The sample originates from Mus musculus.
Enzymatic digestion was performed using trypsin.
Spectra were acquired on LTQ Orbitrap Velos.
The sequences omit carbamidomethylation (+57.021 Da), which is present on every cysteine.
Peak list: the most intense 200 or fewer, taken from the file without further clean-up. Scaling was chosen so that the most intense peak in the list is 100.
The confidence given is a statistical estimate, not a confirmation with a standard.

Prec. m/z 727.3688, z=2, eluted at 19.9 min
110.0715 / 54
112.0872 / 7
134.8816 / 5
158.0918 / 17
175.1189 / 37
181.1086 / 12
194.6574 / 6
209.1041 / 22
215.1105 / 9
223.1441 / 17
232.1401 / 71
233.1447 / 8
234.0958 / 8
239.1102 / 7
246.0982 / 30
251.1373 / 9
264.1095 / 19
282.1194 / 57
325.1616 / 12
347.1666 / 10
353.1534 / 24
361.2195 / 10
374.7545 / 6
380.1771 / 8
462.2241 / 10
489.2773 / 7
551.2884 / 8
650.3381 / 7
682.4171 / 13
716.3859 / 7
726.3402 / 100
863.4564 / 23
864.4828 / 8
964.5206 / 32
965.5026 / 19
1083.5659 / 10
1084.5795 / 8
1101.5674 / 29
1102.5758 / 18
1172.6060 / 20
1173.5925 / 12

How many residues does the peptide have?
A total of 13 residues.

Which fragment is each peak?
282.1194 is b3 | 110.0715 is imm(H) | 175.1189 is y1 | 964.5206 is y8 | 1101.5674 is y9 | 353.1534 is b4 | 863.4564 is y7 | 209.1041 is internal HA | 1172.6060 is y10 | 264.1095 is b3-H2O | 1102.5758 is y9 iso1 | 158.0918 is y1-NH3 | 181.1086 is internal HA-CO | 325.1616 is a4 | 1083.5659 is y9-H2O | 361.2195 is y3 | 551.2884 is y9++ | 112.0872 is imm(R-NH3) | 489.2773 is y4 | 239.1102 is internal HT

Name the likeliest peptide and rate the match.
1. GSHAHTFQVQSVR (very high)

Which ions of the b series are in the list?
b3 and b4.

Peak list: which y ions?
y1, y3, y4, y7, y8, y9 and y10.

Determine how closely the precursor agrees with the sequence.
The calculated m/z comes out at 727.3684, for an error of +0.6 ppm.